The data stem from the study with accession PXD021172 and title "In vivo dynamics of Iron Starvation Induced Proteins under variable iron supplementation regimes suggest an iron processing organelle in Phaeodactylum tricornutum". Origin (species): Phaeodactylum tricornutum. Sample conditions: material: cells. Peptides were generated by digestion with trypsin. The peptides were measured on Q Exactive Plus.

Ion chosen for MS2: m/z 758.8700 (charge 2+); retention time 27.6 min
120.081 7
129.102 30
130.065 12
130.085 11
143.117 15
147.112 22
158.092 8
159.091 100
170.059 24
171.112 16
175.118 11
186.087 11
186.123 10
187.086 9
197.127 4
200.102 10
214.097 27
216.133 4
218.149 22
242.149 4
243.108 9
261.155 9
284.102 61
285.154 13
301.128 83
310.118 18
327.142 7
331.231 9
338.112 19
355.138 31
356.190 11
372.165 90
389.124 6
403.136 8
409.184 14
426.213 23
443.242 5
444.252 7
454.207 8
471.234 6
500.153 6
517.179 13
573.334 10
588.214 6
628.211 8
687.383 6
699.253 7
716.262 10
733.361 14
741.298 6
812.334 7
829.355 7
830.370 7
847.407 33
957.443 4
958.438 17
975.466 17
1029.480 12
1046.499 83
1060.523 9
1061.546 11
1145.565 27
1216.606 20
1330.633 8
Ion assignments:
147.112 y1
218.149 y2
331.231 y3
573.334 y5
733.361 y6
847.407 y7
975.466 y8
1046.499 y9
1145.565 y10
1216.606 y11
301.128 b2
372.165 b3
471.234 b4
129.102 y1-H2O
130.085 y1-NH3
830.370 y7-NH3
958.438 y8-NH3
1029.480 y9-NH3
284.102 b2-NH3
355.138 b3-NH3
454.207 b4-NH3
443.242 a4
143.117 internal AV-CO
158.092 internal NA-CO
171.112 internal AV
186.087 internal NA
200.102 internal AQ
242.149 internal QI
243.108 internal QN
285.154 internal NAV
356.190 internal NQI
389.124 internal NC(+57.02)N
403.136 internal QNC(+57.02)
517.179 internal QNC(+57.02)N
159.091 imm W
Putative peptide: WNAVAQNC(+57.02)NQIAK
Estimated confidence: 99%
Not ruled out: -
Chemical formula: C64H101N21O20S
Monoisotopic mass: 1515.7252 Da
Share of listed intensity explained: 74%
Bonds covered: 10 of 12
Species: Phaeodactylum tricornutum
Observed mass: 1515.725 Da